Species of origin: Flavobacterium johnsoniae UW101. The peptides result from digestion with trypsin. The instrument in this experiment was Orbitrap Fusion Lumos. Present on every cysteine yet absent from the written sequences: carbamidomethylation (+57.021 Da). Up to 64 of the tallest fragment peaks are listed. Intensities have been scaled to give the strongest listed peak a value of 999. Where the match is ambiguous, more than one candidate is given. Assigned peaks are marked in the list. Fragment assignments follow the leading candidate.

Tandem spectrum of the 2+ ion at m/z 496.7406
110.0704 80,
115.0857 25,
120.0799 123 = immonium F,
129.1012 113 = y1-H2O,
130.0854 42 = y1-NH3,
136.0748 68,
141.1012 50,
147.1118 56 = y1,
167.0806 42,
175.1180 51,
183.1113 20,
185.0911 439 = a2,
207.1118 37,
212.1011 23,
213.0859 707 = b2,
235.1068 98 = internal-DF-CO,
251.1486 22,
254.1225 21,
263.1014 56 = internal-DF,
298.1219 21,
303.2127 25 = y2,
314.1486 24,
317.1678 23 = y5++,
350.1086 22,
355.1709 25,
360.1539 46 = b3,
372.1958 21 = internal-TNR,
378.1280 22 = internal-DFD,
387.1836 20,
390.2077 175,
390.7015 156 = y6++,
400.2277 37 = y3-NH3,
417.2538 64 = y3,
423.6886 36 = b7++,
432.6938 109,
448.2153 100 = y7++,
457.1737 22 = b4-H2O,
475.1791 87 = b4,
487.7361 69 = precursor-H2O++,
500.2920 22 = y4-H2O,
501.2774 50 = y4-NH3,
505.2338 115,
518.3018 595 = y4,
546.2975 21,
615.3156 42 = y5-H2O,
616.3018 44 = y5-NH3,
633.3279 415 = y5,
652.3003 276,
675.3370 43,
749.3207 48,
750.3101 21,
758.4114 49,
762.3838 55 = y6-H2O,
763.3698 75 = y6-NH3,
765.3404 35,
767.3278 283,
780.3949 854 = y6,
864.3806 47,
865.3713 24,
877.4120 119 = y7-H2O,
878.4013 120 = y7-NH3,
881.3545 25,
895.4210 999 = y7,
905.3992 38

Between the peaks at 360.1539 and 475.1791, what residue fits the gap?
gap=115.0252; residue=aspartate (D); residue mass=115.0269

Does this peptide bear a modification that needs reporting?
No, nothing to report.

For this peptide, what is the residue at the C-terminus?
The residue is lysine (K).

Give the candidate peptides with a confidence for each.
PDFDTNRK
Certainty: 99%

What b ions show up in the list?
b2, b3, b4 and b7.

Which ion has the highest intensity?
What appears at m/z 895.4210 is y7, namely the last 7 residues (DFDTNRK), charge 1+.